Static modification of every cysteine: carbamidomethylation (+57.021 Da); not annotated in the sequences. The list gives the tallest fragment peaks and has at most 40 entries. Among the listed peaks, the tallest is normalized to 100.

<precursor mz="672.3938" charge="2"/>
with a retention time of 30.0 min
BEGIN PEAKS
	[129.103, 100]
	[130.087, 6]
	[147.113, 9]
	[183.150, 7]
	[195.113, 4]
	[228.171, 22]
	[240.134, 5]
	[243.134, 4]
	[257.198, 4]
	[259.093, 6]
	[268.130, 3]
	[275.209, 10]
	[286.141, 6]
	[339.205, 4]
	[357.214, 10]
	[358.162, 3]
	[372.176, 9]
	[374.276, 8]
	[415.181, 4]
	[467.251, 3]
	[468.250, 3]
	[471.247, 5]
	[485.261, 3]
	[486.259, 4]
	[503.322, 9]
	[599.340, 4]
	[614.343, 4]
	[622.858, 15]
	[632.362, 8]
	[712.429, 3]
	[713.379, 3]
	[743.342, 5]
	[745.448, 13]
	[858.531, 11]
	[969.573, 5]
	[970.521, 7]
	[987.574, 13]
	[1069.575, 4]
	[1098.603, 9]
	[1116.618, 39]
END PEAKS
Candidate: VKQ[+0.9840]ELLEEVKK, firm
Mods: deamidation on Q3; Formula: C60H106N14O20; Calculated monoisotopic mass: 1342.7708 Da; Mass error: +1.7 ppm; Bond coverage: 10 of 10; Protein: Vasodilator-stimulated phosphoprotein (VASP, P50552)
Fragment annotation:
BEGIN PEAKS
	[129.103, 100] [y1-18]
	[130.087, 6] [y1-17]
	[147.113, 9] [y1]
	[183.150, 7] [?]
	[195.113, 4] [?]
	[228.171, 22] [b2]
	[240.134, 5] [?]
	[243.134, 4] [EL internal]
	[257.198, 4] [y2-18]
	[259.093, 6] [Q[+0.9840]E internal]
	[268.130, 3] [?]
	[275.209, 10] [y2]
	[286.141, 6] [?]
	[339.205, 4] [b3-18]
	[357.214, 10] [b3]
	[358.162, 3] [EEV internal]
	[372.176, 9] [Q[+0.9840]EL internal]
	[374.276, 8] [y3]
	[415.181, 4] [?]
	[467.251, 3] [?]
	[468.250, 3] [b4-18]
	[471.247, 5] [LEEV internal]
	[485.261, 3] [Q[+0.9840]ELL internal]
	[486.259, 4] [b4]
	[503.322, 9] [y4]
	[599.340, 4] [b5]
	[614.343, 4] [?]
	[622.858, 15] [y10^2+]
	[632.362, 8] [y5]
	[712.429, 3] [b6]
	[713.379, 3] [?]
	[743.342, 5] [?]
	[745.448, 13] [y6]
	[858.531, 11] [y7]
	[969.573, 5] [y8-18]
	[970.521, 7] [b8]
	[987.574, 13] [y8]
	[1069.575, 4] [b9]
	[1098.603, 9] [y9-18]
	[1116.618, 39] [y9]
END PEAKS

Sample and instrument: Source organism: Homo sapiens. Proteolysis: trypsin. Fragmented by HCD.